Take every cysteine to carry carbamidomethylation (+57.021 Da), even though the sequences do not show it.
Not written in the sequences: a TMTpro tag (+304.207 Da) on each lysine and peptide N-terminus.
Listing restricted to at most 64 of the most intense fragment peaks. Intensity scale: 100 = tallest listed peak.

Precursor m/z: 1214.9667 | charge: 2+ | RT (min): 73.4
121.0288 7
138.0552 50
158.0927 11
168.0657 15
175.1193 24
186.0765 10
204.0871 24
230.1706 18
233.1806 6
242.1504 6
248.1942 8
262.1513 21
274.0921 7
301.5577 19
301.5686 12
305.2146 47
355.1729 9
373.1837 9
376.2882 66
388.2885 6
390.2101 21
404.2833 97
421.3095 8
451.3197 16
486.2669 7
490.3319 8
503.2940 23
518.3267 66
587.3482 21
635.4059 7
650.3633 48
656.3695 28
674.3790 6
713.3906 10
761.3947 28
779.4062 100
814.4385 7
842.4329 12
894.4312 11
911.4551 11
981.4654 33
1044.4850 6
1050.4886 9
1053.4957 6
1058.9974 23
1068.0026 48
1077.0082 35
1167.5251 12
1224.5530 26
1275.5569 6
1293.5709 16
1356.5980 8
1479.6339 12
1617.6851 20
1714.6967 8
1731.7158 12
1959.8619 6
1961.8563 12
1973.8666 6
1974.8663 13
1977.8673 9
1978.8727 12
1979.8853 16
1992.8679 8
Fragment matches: 175.12 (y1 +R), 262.15 (y2 +S), 390.21 (y3 +Q), 503.29 (y4 +L), 650.36 (y5 +F), 779.41 (y6 +E), 894.43 (y7 +D), 981.47 (y8 +S), 1167.53 (y10 +GE), 1224.55 (y11 +G), 404.28 (b1 +V), 518.33 (b2 +N), 158.09 (y1-NH3), 373.18 (y3-NH3), 486.27 (y4-NH3), 761.39 (y6-H2O), 1293.57 (y12-H3PO4), 1479.63 (y14-H3PO4), 587.35 (b3-H3PO4), 376.29 (a1), 490.33 (a2), 242.15 (int(LQ)), 305.21 (cleaved tag)
Candidate sequences:
#1 VNS[+79.9663]S[+79.9663]GES[+79.9663]GGESDEFLQSR: very high, 98%
Modified residues: phosphorylation on S3, phosphorylation on S4 and phosphorylation on S7; Formula: C83[13C]7H145N24[15N]2O46P3; Precursor error: -0.3 ppm; Share of listed intensity explained: 56%; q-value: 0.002; Protein's organism: Mus musculus; Precursor neutral mass: 2427.919 Da; Residues the ladder does not order: S3-S7, G9-E10

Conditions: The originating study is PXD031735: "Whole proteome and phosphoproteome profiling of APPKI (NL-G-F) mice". Source species: Mus musculus. Sample details: material: brain. Cleavage enzyme: trypsin. Mass spectrometer: Q Exactive HF. Fragmentation method: HCD.